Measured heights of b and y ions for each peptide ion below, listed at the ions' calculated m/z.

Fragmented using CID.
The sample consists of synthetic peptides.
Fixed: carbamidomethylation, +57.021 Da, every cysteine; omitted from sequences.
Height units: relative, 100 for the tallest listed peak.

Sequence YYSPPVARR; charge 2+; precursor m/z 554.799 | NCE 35
175.119,37 "y1";
251.166,5 "y4^2";
299.693,26 "y5^2";
327.134,25 "b2";
331.220,5 "y2";
348.219,100 "y6^2";
391.735,73 "y7^2";
402.257,8 "y3";
414.166,19 "b3";
467.743,3 "b8^2";
473.267,20 "y8^2";
501.326,8 "y4";
511.219,8 "b4";
598.378,24 "y5";
608.271,6 "b5";
695.431,25 "y6";
707.340,3 "b6";
778.377,2 "b7";
782.463,20 "y7";
934.478,37 "b8"

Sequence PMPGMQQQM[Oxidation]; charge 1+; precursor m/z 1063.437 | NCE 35
550.229,1 "y4";
642.274,4 "b6";
770.332,6 "b7";
835.344,100 "y7";
898.391,12 "b8";
966.384,3 "y8"

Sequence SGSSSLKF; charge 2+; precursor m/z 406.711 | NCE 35
145.061,20 "b2";
166.086,99 "y1";
232.093,13 "b3";
291.168,1 "y5^2";
294.181,26 "y2";
319.125,7 "b4";
324.172,15 "b7^2";
334.684,10 "y6^2";
363.195,2 "y7^2";
494.297,40 "y4";
519.241,33 "b6";
581.329,36 "y5";
647.336,100 "b7";
668.361,52 "y6";
725.383,5 "y7"

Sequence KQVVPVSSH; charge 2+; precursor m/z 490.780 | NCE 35
156.077,14 "y1";
228.152,4 "b4^2";
243.109,7 "y2";
257.161,6 "b2";
263.635,10 "y5^2";
330.141,13 "y3";
356.229,10 "b3";
426.732,14 "y8^2";
429.209,2 "y4";
455.298,46 "b4";
526.262,100 "y5";
625.330,25 "y6";
651.419,9 "b6";
724.399,39 "y7";
738.451,7 "b7";
825.483,22 "b8";
852.457,33 "y8"

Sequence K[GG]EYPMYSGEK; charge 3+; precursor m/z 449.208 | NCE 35
147.113,2 "y1";
186.598,2 "b2^2";
210.608,2 "y4^2";
268.129,2 "b3^2";
276.155,2 "y2";
292.140,35 "y5^2";
316.656,31 "b4^2";
333.177,12 "y3";
357.660,4 "y6^2";
372.188,13 "b2";
382.176,38 "b5^2";
406.186,38 "y7^2";
420.209,51 "y4";
463.707,36 "b6^2";
487.718,12 "y8^2";
507.223,19 "b7^2";
535.251,30 "b3";
535.734,8 "b8^2";
552.239,22 "y9^2";
583.272,100 "y5";
600.255,7 "b9^2";
632.304,20 "b4";
714.313,7 "y6";
763.344,26 "b5";
811.365,6 "y7";
926.408,1 "b6"

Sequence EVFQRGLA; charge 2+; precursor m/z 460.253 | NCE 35
203.139,3 "y2";
229.118,14 "b2";
260.160,6 "y3";
330.677,3 "b5^2";
346.198,47 "y6^2";
359.188,3 "b6^2";
376.187,2 "b3";
395.732,2 "y7^2";
416.262,100 "y4";
504.245,1 "b4";
544.320,26 "y5";
660.346,3 "b5";
691.389,43 "y6";
717.368,3 "b6";
830.452,2 "b7"

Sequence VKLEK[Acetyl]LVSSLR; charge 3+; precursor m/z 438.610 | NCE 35
175.119,1 "y1";
228.171,2 "b2";
231.637,4 "y4^2";
281.171,9 "y5^2";
288.203,3 "y2";
320.705,5 "b5^2";
337.713,1 "y6^2";
341.255,3 "b3";
375.235,11 "y3";
377.247,27 "b6^2";
422.766,3 "y7^2";
426.781,100 "b7^2";
462.267,89 "y4";
470.297,8 "b4";
513.813,1 "b9^2";
543.830,9 "y9^2";
561.336,19 "y5";
607.877,2 "y10^2";
640.403,6 "b5";
674.420,2 "y6";
753.487,18 "b6";
852.555,3 "b7"